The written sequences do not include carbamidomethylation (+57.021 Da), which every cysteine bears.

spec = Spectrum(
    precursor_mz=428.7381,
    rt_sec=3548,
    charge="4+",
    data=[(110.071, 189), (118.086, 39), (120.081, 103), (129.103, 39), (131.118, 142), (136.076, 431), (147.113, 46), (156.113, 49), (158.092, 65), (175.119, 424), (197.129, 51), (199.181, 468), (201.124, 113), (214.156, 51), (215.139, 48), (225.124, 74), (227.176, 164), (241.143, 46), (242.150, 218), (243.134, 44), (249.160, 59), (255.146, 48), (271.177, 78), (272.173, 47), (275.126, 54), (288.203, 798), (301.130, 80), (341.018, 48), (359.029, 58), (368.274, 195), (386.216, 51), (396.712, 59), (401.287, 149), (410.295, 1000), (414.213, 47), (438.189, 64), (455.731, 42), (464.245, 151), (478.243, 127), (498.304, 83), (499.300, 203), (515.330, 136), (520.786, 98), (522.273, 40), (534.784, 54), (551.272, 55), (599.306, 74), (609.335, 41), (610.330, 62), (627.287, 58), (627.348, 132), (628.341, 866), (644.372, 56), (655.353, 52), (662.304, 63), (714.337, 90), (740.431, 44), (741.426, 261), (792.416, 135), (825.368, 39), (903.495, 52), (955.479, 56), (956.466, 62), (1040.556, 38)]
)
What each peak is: 175.119 y1; 288.203 y2; 401.287 y3; 515.330 y4; 644.372 y5; 242.150 b2; 655.353 b5; 792.416 b6; 396.712 b6²⁺; 955.479 b7; 478.243 b7²⁺; 534.784 b8²⁺; 599.306 b9²⁺; 158.092 y1-NH3; 271.177 y2-NH3; 498.304 y4-NH3; 627.348 y5-NH3; 740.431 y6-NH3; 903.495 y7-NH3; 1040.556 y8-NH3; 225.124 b2-NH3; 214.156 a2; 199.181 int IL-CO; 215.139 int LE-CO; 227.176 int IL; 243.134 int LE; 275.126 int HH; 301.130 int YH; 414.213 int IYH; 438.189 int YHH; 551.272 int IYHH; 110.071 Imm-H; 136.076 Imm-Y
Best match: LQIYHHYLENILR (99%)
Modifications: none | Calculated mass: 1710.9206 Da | Mass error: +1.6 ppm | Cleavages seen: 9 of 12 | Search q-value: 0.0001 | Precursor neutral mass: 1710.923 Da | Stretches of unproven order: L1-Q2, I3-H5

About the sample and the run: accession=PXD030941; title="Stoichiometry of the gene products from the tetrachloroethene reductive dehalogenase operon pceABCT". The sample analysed here came from Dehalobacter restrictus. enzyme=trypsin. Data were collected with HCD fragmentation on Orbitrap Exploris 480.